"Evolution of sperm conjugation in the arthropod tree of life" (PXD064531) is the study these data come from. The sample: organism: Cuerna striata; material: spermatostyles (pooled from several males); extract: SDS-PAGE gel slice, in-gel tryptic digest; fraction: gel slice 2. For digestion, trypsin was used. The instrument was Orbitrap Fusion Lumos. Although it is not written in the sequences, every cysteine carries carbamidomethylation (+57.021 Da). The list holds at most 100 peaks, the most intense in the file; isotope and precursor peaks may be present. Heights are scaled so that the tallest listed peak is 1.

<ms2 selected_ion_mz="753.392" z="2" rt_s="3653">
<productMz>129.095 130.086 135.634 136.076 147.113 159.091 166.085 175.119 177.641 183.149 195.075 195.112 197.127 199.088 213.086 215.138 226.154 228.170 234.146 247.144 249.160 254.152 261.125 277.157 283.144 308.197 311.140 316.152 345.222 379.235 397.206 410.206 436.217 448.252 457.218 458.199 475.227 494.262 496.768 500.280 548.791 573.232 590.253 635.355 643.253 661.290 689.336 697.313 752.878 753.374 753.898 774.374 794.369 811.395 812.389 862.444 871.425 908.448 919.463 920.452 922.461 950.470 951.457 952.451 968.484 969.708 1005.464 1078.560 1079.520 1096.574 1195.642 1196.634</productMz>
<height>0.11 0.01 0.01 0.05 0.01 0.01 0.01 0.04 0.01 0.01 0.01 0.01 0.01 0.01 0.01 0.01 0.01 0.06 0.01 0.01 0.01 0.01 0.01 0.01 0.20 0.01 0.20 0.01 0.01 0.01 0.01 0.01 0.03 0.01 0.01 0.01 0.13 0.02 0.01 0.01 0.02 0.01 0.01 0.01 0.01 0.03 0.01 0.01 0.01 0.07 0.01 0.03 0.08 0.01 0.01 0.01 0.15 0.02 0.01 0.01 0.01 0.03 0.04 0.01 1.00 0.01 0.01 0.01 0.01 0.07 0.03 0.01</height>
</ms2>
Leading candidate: YFVKPPLADQGDR 0.99
Modified residues: none | Elemental formula: C69H104N18O20 | Backbone bonds with an ion: 9 of 12 | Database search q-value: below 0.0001 | Protein: Dynein regulatory complex subunit 7 (g.12606, A0A1B6EYQ7) | Position in protein: 336-348 | Residues the ladder does not order: Y1-F2, Q10-D12
Interpreted peaks: 968.484 (y9) | 311.140 (b2) | 283.144 (a2) | 871.425 (y8) | 475.227 (y4) | 1096.574 (y10) | 228.170 (internal-VK) | 136.076 (imm. Y) | 951.457 (y9-NH3) | 175.119 (y1) | 950.470 (y9-H2O) | 774.374 (y7) | 436.217 (y8(2+)) | 661.290 (y6) | 1195.642 (y11) | 494.262 (internal-PPLAD) | 548.791 (y10(2+)) | 590.253 (y5) | 635.355 (b5) | 410.206 (b3) | 458.199 (y4-NH3) | 308.197 (internal-PPL) | 379.235 (internal-PPLA) | 457.218 (y4-H2O) | 1078.560 (y10-H2O) | 226.154 (internal-KP) | 573.232 (y5-NH3) | 397.206 (internal-PLAD) | 247.144 (internal-FV) | 195.112 (internal-PP)